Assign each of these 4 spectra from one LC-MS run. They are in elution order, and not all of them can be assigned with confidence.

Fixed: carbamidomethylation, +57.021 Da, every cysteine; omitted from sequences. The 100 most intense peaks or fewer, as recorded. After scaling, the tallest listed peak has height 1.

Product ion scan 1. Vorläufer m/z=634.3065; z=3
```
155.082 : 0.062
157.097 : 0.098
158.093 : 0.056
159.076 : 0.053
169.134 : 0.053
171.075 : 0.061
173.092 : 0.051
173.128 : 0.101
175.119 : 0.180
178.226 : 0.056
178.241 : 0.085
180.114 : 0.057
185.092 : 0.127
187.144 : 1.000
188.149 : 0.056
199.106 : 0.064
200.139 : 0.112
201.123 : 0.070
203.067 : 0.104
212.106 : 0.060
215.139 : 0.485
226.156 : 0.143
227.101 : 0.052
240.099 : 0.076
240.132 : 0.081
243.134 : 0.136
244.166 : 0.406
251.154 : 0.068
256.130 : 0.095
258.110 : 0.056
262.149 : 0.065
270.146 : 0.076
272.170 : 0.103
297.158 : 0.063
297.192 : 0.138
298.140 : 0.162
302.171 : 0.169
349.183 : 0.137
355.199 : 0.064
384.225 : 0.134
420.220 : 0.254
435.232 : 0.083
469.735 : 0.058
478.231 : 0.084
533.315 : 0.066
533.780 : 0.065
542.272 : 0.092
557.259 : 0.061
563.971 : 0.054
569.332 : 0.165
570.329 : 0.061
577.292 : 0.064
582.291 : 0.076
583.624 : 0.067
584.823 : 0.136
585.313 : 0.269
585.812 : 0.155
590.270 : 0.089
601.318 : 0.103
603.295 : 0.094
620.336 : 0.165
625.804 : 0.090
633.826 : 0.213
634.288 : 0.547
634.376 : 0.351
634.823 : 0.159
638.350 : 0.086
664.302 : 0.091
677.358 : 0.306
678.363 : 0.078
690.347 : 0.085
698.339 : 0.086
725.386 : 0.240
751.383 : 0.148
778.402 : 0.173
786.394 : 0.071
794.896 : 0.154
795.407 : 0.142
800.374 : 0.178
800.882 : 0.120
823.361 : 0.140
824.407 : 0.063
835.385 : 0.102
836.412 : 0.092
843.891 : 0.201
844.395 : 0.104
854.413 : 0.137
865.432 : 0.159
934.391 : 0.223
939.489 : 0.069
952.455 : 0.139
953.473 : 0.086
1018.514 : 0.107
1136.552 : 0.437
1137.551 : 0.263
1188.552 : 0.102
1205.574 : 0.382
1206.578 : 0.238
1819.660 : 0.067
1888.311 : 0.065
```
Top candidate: TLSPAKS[Phospho]PSSSTGSIASSR
Posterior probability: 95%
Mods: phosphorylation on S7
Interpreted peaks: 175.119 (y1), 262.149 (y2), 349.183 (y3), 420.220 (y4), 620.336 (y6), 677.358 (y7), 778.402 (y8), 865.432 (y9), 1136.552 (y12), 800.374 (y16++), 843.891 (y17++), 215.139 (b2), 302.171 (b3), 158.093 (y1-NH3), 1205.574 (y13-H3PO4), 603.295 (y13-H3PO4++), 751.383 (y16-H3PO4++), 794.896 (y17-H3PO4++), 187.144 (a2), 157.097 (int SP-CO), 159.076 (int TG), 173.128 (int LS-CO), 185.092 (int SP), 200.139 (int AK), 201.123 (int LS), 256.130 (int SPA), 297.192 (int PAK), 384.225 (int SPAK), 188.149 (a2 iso1), 678.363 (y7 iso1), 800.882 (y16++ iso1), 844.395 (y17++ iso1), 1137.551 (y12 iso1), 1206.578 (y13-H3PO4 iso1)

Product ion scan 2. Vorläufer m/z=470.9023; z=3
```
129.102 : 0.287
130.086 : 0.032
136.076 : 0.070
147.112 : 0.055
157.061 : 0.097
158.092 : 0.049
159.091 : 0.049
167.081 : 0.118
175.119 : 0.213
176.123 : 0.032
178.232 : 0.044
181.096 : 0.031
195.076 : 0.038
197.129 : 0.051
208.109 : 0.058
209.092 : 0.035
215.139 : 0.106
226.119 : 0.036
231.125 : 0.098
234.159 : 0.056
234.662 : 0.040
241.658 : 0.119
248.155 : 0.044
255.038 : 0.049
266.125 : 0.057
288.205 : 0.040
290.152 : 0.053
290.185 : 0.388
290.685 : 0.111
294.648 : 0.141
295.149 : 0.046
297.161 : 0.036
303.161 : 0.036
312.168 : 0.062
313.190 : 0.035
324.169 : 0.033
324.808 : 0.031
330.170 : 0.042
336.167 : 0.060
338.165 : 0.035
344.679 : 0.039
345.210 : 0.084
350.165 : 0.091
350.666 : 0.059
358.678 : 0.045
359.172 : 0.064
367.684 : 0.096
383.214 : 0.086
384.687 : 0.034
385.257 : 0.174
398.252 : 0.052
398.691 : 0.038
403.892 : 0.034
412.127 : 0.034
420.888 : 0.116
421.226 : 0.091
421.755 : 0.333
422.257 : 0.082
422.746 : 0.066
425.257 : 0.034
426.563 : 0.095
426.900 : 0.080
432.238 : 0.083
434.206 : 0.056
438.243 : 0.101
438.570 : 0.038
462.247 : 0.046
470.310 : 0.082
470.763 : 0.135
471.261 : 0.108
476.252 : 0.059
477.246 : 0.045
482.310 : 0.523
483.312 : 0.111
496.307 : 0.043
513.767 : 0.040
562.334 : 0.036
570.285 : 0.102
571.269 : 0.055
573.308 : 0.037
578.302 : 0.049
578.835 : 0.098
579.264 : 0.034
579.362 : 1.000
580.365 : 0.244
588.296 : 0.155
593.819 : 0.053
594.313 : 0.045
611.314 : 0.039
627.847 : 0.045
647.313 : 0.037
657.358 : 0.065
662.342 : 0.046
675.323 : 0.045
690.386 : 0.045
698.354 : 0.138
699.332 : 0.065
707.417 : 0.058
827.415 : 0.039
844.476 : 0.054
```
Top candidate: SS[Phospho]PSKHQPPPIR
Posterior probability: 80%
Close rivals: S[Phospho]SPSKHQPPPIR (20%)
Too few site-determining ions to place the modification firmly.
Interpreted peaks under the best match: 175.119 (y1), 288.205 (y2), 385.257 (y3), 482.310 (y4), 241.658 (y4++), 579.362 (y5), 290.185 (y5++), 707.417 (y6), 844.476 (y7), 422.746 (y7++), 578.835 (y10++), 255.038 (b2), 158.092 (y1-NH3), 562.334 (y5-NH3), 690.386 (y6-NH3), 157.061 (b2-H3PO4), 367.684 (b7-H3PO4++), 438.243 (precursor-H3PO4+++), 226.119 (int QP), 266.125 (int HQ), 313.190 (int PSK), 578.302 (int PSKHQ), 176.123 (y1 iso1), 290.685 (y5++ iso1), 483.312 (y4 iso1), 580.365 (y5 iso1)

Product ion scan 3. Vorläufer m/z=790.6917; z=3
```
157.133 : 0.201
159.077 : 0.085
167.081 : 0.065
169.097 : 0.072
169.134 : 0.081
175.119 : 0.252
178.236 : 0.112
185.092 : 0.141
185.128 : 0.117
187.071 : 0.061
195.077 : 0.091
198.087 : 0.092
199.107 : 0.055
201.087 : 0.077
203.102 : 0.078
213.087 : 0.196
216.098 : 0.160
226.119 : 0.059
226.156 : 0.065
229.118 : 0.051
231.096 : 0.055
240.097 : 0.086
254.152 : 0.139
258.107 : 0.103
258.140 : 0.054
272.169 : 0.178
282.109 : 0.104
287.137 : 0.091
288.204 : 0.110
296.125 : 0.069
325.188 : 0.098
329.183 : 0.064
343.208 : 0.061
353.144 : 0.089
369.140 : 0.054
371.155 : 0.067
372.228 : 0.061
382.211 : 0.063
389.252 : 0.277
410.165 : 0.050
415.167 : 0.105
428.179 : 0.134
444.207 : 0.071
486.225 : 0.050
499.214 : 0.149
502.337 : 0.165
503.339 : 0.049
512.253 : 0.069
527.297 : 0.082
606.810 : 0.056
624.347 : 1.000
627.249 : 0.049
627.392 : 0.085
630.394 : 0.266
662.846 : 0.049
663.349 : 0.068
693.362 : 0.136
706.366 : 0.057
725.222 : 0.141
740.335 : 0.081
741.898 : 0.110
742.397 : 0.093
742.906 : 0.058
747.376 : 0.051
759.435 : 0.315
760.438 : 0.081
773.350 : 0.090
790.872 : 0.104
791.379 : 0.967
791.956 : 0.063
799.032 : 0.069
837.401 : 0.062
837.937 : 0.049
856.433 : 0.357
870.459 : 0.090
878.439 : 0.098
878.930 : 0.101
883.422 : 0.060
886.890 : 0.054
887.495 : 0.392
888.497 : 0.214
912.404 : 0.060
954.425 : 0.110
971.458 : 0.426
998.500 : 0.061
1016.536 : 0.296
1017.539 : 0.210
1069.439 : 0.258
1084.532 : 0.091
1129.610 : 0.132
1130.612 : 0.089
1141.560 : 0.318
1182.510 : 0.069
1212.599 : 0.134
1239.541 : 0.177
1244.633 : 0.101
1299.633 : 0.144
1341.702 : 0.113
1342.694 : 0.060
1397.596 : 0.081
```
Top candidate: ETTGGAPTM[Oxidation]S[Phospho]PDLEQEQLTIR
Posterior probability: 80%
Close rivals: ETTGGAPT[Phospho]M[Oxidation]SPDLEQEQLTIR (15%); ETT[Phospho]GGAPTM[Oxidation]SPDLEQEQLTIR (5%)
Too few site-determining ions to place the modification firmly.
Interpreted peaks under the best match: 175.119 (y1), 288.204 (y2), 389.252 (y3), 502.337 (y4), 630.394 (y5), 759.435 (y6), 887.495 (y7), 1016.536 (y8), 1129.610 (y9), 1244.633 (y10), 1341.702 (y11), 231.096 (b2), 372.228 (y3-NH3), 870.459 (y7-NH3), 662.846 (y11-NH3++), 878.439 (y15-H3PO4++), 954.425 (y16-NH3++), 213.087 (b2-H2O), 371.155 (b4-H2O), 428.179 (b5-H2O), 499.214 (b6-H2O), 203.102 (a2), 198.087 (int TGG-H2O), 216.098 (int TGG), 226.119 (int GAP), 287.137 (int TGGA), 725.222 (int PTM[Oxidation]S[Phospho]PD), 503.339 (y4 iso1), 663.349 (y11-NH3++ iso1), 760.438 (y6 iso1), 888.497 (y7 iso1), 1017.539 (y8 iso1), 1130.612 (y9 iso1), 1342.694 (y11 iso1)

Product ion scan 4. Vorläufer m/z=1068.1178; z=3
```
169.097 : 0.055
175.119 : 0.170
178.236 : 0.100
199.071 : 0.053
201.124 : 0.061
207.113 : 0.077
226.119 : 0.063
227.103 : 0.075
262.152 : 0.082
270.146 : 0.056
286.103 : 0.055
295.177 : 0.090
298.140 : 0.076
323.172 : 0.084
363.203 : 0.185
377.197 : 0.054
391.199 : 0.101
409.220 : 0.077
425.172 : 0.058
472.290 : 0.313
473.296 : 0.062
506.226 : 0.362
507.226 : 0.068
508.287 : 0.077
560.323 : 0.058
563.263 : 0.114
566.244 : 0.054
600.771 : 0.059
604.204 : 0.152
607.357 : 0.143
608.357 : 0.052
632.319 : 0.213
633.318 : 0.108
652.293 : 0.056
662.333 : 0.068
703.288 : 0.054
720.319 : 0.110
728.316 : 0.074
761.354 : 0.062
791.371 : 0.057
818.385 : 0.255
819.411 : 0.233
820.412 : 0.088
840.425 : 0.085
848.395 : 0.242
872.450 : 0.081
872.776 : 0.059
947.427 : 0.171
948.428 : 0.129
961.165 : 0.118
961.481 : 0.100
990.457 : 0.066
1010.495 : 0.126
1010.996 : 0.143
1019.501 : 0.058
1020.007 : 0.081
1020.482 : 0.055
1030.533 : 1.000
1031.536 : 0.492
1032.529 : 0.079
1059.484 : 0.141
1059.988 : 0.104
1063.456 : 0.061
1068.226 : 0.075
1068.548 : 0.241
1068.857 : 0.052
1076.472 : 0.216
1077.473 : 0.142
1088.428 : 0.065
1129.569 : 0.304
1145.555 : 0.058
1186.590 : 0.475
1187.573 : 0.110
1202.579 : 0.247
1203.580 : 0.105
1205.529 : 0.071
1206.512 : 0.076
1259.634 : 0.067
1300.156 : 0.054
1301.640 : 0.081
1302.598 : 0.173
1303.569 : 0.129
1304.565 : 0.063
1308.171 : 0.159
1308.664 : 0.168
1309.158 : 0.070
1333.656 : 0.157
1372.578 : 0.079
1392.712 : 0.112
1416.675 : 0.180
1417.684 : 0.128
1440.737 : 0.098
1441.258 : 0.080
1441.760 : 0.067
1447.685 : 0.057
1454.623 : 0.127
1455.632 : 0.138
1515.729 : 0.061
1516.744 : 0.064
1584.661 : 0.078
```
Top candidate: ISSESFSSLSSDYLETS[Phospho]PEEEGECPLSR
Posterior probability: 20%
Close rivals: ISS[Phospho]ESFSSLSSDYLETSPEEEGECPLSR (15%); ISSES[Phospho]FSSLSSDYLETSPEEEGECPLSR (15%); ISSESFS[Phospho]SLSSDYLETSPEEEGECPLSR (10%)
Too few site-determining ions to place the modification firmly.
Interpreted peaks under the best match: 175.119 (y1), 262.152 (y2), 472.290 (y4), 632.319 (y5), 818.385 (y7), 947.427 (y8), 1076.472 (y9), 201.124 (b2), 270.146 (b3-H2O), 720.319 (b7-H2O), 473.296 (y4 iso1), 633.318 (y5 iso1), 948.428 (y8 iso1), 1077.473 (y9 iso1)

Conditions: Species: Mus musculus. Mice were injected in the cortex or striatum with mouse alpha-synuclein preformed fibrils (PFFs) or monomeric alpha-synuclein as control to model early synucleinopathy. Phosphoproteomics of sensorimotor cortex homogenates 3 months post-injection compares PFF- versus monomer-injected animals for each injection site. The sample was digested using trypsin. The measurements used Orbitrap Fusion Lumos as the mass spectrometer and HCD for fragmentation.